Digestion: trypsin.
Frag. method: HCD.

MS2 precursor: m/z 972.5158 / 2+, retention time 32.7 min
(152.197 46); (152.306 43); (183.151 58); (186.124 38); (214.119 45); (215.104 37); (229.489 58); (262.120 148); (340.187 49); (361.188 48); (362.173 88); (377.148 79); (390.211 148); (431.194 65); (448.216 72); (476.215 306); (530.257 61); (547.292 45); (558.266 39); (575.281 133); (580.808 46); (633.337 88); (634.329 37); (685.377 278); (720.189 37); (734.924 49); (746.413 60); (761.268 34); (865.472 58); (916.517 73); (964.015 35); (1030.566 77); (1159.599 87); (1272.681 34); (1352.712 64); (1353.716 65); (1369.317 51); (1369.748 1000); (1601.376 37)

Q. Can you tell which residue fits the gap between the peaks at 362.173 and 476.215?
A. Delta = 114.042; match: asparagine (N) (residue mass 114.043).

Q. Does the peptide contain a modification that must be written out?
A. No modifications to list.

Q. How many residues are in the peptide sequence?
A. Residue count: 17.

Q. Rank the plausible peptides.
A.
1. VDFNVPIENGIIKDTNR	99%

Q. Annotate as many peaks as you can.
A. 1369.75 (y12); 476.22 (b4); 685.38 (y12 2+); 262.12 (int(FN)); 390.21 (y3); 575.28 (b5); 633.34 (y5); 362.17 (b3); 1159.60 (y10); 377.15 (int(DFN)); 1030.57 (y9); 916.52 (y8); 1353.72 (y12-NH3 isotope); 1352.71 (y12-NH3); 746.41 (y6); 865.47 (y15 2+); 340.19 (int(PIE)); 734.92 (y13 2+); 361.19 (int(FNV)); 547.29 (a5); 214.12 (int(NV)); 558.27 (b5-NH3); 186.12 (int(NV-CO)); 215.10 (b2); 964.02 (prec-NH3 2+); 1272.68 (y11)

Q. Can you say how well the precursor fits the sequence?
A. Expected m/z 972.5129; deviation +3.0 ppm.